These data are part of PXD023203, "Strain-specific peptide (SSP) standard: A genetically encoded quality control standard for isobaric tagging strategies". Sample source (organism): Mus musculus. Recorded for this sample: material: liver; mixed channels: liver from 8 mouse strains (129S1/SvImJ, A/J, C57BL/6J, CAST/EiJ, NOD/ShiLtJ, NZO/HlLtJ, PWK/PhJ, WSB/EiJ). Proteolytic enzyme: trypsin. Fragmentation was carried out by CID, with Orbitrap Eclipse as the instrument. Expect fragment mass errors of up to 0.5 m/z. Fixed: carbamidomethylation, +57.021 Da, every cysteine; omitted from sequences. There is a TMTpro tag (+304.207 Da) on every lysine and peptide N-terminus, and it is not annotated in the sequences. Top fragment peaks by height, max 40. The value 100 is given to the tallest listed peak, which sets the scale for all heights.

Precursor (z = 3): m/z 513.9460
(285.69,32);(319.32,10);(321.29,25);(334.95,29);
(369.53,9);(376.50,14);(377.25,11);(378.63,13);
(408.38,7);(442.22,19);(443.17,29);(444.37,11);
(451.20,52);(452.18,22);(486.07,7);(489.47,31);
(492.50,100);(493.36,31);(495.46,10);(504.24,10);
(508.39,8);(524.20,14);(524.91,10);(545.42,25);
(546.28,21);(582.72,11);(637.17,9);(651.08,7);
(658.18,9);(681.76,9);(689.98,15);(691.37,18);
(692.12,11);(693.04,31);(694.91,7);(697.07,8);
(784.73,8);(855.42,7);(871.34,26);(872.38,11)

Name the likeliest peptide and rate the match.
- HQVSFLFSDR, confident, 99%

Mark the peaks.
285.69: b2^2+
443.17: b5-18^2+
871.34: y7
442.22: b1
524.20: y4
378.63: b4^2+
377.25: y3
872.38: y7 M+1
582.72: b7^2+
319.32: y5^2+
637.17: y5
486.07: y8^2+

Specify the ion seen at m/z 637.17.
For m/z 637.17, the assignment is y5: the last 5 residues (LFSDR), charge 1+.